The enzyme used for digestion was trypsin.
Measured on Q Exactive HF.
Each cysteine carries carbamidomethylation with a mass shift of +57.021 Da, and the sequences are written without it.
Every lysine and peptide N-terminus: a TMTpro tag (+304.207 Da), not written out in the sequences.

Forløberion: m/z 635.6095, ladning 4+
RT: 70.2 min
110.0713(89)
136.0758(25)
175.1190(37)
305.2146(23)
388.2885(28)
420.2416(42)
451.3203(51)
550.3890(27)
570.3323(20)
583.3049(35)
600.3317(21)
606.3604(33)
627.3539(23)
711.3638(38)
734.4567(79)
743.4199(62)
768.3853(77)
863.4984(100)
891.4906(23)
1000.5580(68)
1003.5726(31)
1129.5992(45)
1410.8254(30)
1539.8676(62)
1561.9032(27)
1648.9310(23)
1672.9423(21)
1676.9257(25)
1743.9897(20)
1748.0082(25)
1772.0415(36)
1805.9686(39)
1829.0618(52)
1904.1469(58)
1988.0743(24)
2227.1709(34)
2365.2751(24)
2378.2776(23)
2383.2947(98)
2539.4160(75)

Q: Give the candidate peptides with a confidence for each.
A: DYQGPLKEHEVTIFVR 99%

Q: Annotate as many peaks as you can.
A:
175.1190 → y1+
734.4567 → y6+
863.4984 → y7+
1000.5580 → y8+
1129.5992 → y9+
1561.9032 → y10+
1772.0415 → y12+
1829.0618 → y13+
420.2416 → b1+
583.3049 → b2+
711.3638 → b3+
768.3853 → b4+
1410.8254 → b7+
1539.8676 → b8+
1676.9257 → b9+
1805.9686 → b10+
1988.0743 → b12-H2O+
1648.9310 → a9+
2539.4160 → parent+
110.0713 → imm(H)
136.0758 → imm(Y)
305.2146 → tag ion